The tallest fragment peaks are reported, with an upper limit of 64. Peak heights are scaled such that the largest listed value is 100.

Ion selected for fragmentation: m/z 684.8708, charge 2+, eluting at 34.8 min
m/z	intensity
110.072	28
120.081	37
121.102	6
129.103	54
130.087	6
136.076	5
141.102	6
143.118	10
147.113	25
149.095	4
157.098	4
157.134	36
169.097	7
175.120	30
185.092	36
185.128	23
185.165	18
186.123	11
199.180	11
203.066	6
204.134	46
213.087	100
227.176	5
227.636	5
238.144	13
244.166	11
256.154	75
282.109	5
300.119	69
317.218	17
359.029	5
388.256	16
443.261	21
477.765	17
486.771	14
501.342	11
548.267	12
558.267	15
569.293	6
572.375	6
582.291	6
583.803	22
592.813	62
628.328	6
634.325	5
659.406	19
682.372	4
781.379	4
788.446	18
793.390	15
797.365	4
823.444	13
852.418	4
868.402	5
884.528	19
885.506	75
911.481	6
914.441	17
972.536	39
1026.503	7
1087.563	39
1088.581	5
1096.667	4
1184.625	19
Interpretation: LAPDSPESALALGK
Posterior probability: 99%
Modifications: none
Calculated monoisotopic mass: 1367.7296 Da
Precursor error: -1.9 ppm
Intensity explained: 68%
Cleavages seen: 13 of 13
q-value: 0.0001
Species: Myxococcus xanthus
Measured neutral mass: 1367.727 Da
Residues the ladder does not order: none
Annotation:
110.072	28	?
120.081	37	?
121.102	6	?
129.103	54	y1-H2O
130.087	6	y1-NH3
136.076	5	?
141.102	6	internal AP-CO
143.118	10	?
147.113	25	y1
149.095	4	?
157.098	4	internal SP-CO
157.134	36	a2
169.097	7	internal AP
175.120	30	?
185.092	36	internal SP
185.128	23	b2
185.165	18	?
186.123	11	y2-H2O
199.180	11	?
203.066	6	internal DS
204.134	46	y2
213.087	100	internal PD
227.176	5	?
227.636	5	?
238.144	13	?
244.166	11	?
256.154	75	?
282.109	5	internal PDS-H2O
300.119	69	internal PDS
317.218	17	y3
359.029	5	?
388.256	16	y4
443.261	21	y9++
477.765	17	y10-H2O++
486.771	14	y10++
501.342	11	y5
548.267	12	?
558.267	15	?
569.293	6	internal PESALA
572.375	6	y6
582.291	6	?
583.803	22	y12-H2O++
592.813	62	y12++
628.328	6	y13++
634.325	5	?
659.406	19	y7
682.372	4	?
781.379	4	?
788.446	18	y8
793.390	15	?
797.365	4	b8
823.444	13	?
852.418	4	?
868.402	5	b9
884.528	19	?
885.506	75	y9
911.481	6	?
914.441	17	?
972.536	39	y10
1026.503	7	?
1087.563	39	y11
1088.581	5	?
1096.667	4	?
1184.625	19	y12

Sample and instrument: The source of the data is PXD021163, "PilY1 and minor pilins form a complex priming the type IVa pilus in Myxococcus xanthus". Sample origin: Myxococcus xanthus DK 1622. Experimental condition: strain: DK1622 derivative. Enzymatic digestion was performed using trypsin. The mass spectrometer used for acquisition was Q Exactive.